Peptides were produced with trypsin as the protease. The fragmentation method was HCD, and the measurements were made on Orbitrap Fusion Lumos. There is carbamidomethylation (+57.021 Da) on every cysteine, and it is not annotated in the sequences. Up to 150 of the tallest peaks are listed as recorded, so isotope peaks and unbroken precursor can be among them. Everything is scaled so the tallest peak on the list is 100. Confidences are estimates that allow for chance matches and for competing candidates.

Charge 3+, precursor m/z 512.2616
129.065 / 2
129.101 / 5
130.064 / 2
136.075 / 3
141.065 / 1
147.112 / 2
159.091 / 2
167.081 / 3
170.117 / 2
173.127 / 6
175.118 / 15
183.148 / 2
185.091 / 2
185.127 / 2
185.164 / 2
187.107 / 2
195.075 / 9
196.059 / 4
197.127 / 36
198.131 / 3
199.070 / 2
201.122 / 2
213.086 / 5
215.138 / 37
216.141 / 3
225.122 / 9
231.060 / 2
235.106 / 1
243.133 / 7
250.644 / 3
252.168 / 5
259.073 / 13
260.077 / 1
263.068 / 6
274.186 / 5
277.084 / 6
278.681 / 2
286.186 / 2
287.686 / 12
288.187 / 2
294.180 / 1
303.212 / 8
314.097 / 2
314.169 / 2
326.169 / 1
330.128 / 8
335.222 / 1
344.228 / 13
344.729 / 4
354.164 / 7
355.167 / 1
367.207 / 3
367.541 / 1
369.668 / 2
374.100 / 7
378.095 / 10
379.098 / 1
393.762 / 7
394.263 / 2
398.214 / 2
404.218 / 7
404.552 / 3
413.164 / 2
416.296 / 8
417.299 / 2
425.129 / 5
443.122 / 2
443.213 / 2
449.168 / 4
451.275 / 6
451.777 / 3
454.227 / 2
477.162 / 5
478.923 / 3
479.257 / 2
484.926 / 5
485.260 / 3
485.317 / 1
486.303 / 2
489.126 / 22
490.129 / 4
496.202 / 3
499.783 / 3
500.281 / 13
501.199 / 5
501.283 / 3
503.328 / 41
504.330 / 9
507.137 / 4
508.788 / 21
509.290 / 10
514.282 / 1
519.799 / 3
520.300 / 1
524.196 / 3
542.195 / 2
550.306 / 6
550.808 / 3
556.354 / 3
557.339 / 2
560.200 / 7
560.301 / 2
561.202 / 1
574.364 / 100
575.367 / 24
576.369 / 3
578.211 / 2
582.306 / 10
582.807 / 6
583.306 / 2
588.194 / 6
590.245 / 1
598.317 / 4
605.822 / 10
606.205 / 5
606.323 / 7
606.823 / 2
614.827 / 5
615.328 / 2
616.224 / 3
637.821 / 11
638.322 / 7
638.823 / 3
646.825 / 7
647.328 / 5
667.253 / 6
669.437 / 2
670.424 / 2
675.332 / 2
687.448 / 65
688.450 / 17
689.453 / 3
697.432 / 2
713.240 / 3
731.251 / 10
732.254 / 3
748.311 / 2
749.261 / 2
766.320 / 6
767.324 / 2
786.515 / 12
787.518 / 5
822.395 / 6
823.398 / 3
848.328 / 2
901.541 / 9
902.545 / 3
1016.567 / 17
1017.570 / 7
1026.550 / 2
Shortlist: {"ELEM[Oxidation]DDVIASLKR": "99%"}
Calculated monoisotopic mass: 1533.7709 Da
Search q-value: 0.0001
What each peak is: 173.13: internal SL-CO, 175.12: y(1), 185.13: internal IA, 201.12: internal SL, 215.14: a(2), 216.14: a(2) iso1, 225.12: b(2)-H2O, 231.06: internal DD, 243.13: b(2), 252.17: y(4)++, 259.07: internal EM[Oxidation]-H2O, 260.08: internal EM[Oxidation]-H2O iso1, 263.07: internal M[Oxidation]D, 277.08: internal EM[Oxidation], 278.68: y(5)-H2O++, 286.19: y(2)-NH3, 287.69: y(5)++, 288.19: y(5)++ iso1, 303.21: y(2), 330.13: internal DDV, 335.22: y(6)-H2O++, 344.23: y(6)++, 344.73: y(6)++ iso1, 354.16: b(3)-H2O, 355.17: b(3)-H2O iso1, 378.10: internal M[Oxidation]DD, 379.10: internal M[Oxidation]DD iso1, 393.76: y(7)++, 394.26: y(7)++ iso1, 416.30: y(3), 417.30: y(3) iso1, 443.21: internal DDVI, 451.28: y(8)++, 451.78: y(8)++ iso1, 477.16: internal M[Oxidation]DDV, 485.32: y(4)-H2O, 486.30: y(4)-NH3, 499.78: y(9)-H2O++, 501.20: b(4)-H2O, 503.33: y(4), 504.33: y(4) iso1, 507.14: internal EM[Oxidation]DD, 508.79: y(9)++, 509.29: y(9)++ iso1, 550.31: y(10)-CH4SO++, 550.81: y(10)-CH4SO++ iso1, 556.35: y(5)-H2O, 557.34: y(5)-NH3, 574.36: y(5), 575.37: y(5) iso1, 576.37: y(5) iso2, 582.31: y(10)++, 582.81: y(10)++ iso1, 583.31: y(10)++ iso2, 614.83: y(11)-CH4SO++, 615.33: y(11)-CH4SO++ iso1, 616.22: b(5)-H2O, 637.82: y(11)-H2O++, 638.32: y(11)-H2O++ iso1, 638.82: y(11)-H2O++ iso2, 646.83: y(11)++, 647.33: y(11)++ iso1, 669.44: y(6)-H2O, 670.42: y(6)-NH3, 687.45: y(6), 688.45: y(6) iso1, 689.45: y(6) iso2, 731.25: b(6)-H2O, 732.25: b(6)-H2O iso1, 749.26: b(6), 786.52: y(7), 787.52: y(7) iso1, 848.33: b(7), 901.54: y(8), 902.55: y(8) iso1, 1016.57: y(9), 1017.57: y(9) iso1